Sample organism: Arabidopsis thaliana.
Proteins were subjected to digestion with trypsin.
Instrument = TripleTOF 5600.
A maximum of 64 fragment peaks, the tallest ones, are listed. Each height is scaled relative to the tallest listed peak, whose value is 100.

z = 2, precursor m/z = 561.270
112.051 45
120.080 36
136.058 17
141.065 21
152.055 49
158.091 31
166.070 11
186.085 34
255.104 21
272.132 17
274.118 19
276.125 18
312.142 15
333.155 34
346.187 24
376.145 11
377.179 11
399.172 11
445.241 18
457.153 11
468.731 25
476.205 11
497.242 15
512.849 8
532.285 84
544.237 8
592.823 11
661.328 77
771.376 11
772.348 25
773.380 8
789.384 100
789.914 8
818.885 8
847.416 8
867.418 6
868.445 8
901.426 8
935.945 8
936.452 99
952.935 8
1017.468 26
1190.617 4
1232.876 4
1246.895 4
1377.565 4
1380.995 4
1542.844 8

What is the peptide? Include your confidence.
NAFQESVGNR [0.99]

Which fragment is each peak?
346.187 y3 +GNR, 532.285 y5 +SV, 661.328 y6 +E, 789.384 y7 +Q, 936.452 y8 +F, 468.731 y8^2, 186.085 b2 +NA, 333.155 b3 +F, 272.132 y2-NH3, 771.376 y7-H2O, 772.348 y7-NH3, 158.091 a2, 120.080 F immonium

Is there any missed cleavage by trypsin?
Missed sites: 0.